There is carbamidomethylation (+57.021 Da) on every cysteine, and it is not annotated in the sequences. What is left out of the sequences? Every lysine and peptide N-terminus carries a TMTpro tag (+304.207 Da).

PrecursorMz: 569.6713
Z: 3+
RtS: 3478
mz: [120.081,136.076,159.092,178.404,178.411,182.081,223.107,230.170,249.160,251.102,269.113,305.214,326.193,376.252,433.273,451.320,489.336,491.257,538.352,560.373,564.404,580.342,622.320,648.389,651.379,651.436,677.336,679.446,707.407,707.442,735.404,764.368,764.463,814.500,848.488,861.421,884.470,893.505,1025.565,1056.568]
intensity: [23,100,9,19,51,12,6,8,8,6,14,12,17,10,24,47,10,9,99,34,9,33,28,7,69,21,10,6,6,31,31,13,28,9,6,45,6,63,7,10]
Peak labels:
  451.32 y1+
  538.35 y2+
  651.44 y3+
  814.50 y4+
  433.27 b1+
  580.34 b2+
  651.38 b3+
  764.46 b4+
  893.51 b5+
  1056.57 b6+
  120.08 immonium F
  136.08 immonium Y
  305.21 cleaved tag
Peptide call: QFAIEYISK
Confidence: very high
Runners-up: n/a
Mods: only the fixed ones
Formula: C68[13C]14H129N13[15N]4O21
Calculated monoisotopic mass: 1705.9900 Da
Backbone bonds with an ion: 8 of 8

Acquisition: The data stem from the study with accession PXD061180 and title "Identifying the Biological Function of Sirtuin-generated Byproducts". The analysed material came from Homo sapiens. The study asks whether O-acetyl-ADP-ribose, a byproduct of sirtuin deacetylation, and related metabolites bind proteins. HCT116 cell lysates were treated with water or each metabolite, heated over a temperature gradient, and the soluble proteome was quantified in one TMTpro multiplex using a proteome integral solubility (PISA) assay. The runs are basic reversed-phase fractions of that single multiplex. Sample conditions: strain: HCT116; material: cell lysate; extract: soluble fraction after 48-58 °C heat gradient; multiplexed treatments: water control, O-acetyl-ADP-ribose, ADP-ribose, nicotinamide, NAD, AMP (1 mM each). Peptides were produced with trypsin as the protease. Spectra from Orbitrap Fusion Lumos, fragmentation method HCD.